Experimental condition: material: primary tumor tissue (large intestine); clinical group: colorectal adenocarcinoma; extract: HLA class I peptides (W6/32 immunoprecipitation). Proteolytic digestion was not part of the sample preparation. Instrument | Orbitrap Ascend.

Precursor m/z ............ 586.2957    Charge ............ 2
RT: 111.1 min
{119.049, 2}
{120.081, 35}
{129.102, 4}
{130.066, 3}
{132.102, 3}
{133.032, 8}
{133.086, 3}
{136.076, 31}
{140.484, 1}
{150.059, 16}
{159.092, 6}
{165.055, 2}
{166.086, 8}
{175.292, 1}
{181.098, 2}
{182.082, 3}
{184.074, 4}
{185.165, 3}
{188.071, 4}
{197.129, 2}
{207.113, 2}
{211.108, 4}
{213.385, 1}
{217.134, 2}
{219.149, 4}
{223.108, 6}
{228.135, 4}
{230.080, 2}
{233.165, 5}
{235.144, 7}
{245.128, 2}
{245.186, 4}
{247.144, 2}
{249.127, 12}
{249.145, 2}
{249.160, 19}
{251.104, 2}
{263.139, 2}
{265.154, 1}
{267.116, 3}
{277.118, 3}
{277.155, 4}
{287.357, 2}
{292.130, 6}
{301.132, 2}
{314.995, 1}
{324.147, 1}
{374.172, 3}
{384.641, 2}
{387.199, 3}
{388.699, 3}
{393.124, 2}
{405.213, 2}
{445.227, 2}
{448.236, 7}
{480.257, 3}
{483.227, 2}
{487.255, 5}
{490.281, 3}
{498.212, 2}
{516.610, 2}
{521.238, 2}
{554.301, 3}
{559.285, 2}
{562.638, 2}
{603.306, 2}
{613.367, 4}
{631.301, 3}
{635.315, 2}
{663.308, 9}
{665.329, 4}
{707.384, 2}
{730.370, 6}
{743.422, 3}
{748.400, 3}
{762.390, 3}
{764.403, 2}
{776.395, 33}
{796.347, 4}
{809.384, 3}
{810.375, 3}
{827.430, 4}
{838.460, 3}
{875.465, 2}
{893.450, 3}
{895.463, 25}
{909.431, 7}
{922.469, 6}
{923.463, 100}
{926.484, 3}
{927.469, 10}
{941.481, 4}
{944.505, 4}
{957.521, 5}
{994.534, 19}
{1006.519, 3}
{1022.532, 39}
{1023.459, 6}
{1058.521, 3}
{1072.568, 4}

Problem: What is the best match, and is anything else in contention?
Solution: TERFELFVM, 99%

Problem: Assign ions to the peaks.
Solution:
| m/z | ion |
|---|---|
| 923.46 | b7 |
| 1022.53 | b8 |
| 120.08 | F immonium |
| 776.40 | b6 |
| 895.46 | a7 |
| 994.53 | a8 |
| 150.06 | y1 |
| 249.13 | y2 |
| 663.31 | b5 |
| 219.15 | int(FV-CO) |
| 388.70 | b6++ |
| 387.20 | b3 |
| 748.40 | a6 |
| 277.12 | int(FE) |
| 247.14 | int(FV) |
| 635.32 | a5 |

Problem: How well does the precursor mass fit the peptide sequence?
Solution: The calculated value is m/z 586.2944, and the resulting error is +2.1 ppm.

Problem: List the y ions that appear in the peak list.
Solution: y1 and y2.